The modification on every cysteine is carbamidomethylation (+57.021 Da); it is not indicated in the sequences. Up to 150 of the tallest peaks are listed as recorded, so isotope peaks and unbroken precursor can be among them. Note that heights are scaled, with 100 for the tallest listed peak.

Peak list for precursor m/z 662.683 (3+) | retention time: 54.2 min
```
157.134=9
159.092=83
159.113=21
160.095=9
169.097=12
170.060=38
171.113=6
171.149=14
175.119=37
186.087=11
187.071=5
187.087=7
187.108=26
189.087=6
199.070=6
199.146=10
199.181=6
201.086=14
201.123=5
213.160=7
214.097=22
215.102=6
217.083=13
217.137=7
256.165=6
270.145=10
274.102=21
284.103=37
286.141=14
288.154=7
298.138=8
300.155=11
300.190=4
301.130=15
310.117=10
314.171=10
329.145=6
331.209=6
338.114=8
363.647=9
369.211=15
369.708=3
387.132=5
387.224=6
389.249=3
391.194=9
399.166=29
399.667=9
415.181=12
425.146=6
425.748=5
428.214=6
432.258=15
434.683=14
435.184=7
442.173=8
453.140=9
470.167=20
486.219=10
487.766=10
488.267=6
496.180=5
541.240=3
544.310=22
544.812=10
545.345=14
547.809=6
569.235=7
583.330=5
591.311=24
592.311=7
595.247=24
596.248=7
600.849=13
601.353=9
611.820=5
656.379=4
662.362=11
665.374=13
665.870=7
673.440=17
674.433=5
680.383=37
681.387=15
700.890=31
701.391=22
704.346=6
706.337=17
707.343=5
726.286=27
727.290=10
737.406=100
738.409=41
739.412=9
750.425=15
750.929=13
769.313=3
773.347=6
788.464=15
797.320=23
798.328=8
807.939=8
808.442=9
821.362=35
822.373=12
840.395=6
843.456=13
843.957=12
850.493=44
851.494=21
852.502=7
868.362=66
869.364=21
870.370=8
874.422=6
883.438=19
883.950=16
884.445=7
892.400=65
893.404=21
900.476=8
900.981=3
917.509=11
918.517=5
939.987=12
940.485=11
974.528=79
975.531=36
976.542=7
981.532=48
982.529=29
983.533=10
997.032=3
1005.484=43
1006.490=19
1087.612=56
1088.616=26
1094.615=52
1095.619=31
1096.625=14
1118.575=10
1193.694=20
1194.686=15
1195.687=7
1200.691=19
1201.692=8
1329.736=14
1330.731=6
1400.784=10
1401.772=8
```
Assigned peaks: 159.092 (imm. W); 160.095 (imm. W 13C); 175.119 (y1); 284.103 (b2-NH3); 286.141 (internal ADV); 300.155 (internal VAE); 301.130 (b2); 314.171 (internal AEI); 331.209 (y3); 415.181 (internal DVAE); 432.258 (y4); 470.167 (b4-NH3); 487.766 (y9 2+); 488.267 (y9 2+ 13C); 544.310 (y10 2+); 544.812 (y10 2+ 13C); 545.345 (y5); 569.235 (b5-NH3); 600.849 (y11 2+); 601.353 (y11 2+ 13C); 665.374 (y12 2+); 665.870 (y12 2+ 13C); 673.440 (y6); 700.890 (y13 2+); 701.391 (y13 2+ 13C); 750.425 (y14 2+); 750.929 (y14 2+ 13C); 769.313 (b7-NH3); 788.464 (y7); 807.939 (y15 2+); 808.442 (y15 2+ 13C); 843.456 (y16 2+); 843.957 (y16 2+ 13C); 900.476 (y17 2+); 900.981 (y17 2+ 13C); 917.509 (y8); 918.517 (y8 13C); 974.528 (y9); 975.531 (y9 13C); 976.542 (y9 13C2); 1087.612 (y10); 1088.616 (y10 13C); 1200.691 (y11); 1201.692 (y11 13C); 1329.736 (y12); 1330.731 (y12 13C); 1400.784 (y13)
Leading candidate: WNADVAEILGEDKLTGVR
P(correct): 0.99
Modified residues: none; Monoisotopic mass: 1985.0218 Da; Matched intensity: 34%; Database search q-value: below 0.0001; From protein: Thioredoxin reductase (trxB, Q0RAP6); Organism: Frankia alni; Precursor neutral mass: 1985.027 Da

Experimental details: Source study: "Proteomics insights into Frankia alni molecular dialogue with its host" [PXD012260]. The sample under study is from Frankia alni ACN14a. Sample conditions: strain: ACN14a. Proteins were cut into peptides with trypsin. Which instrument? Q Exactive.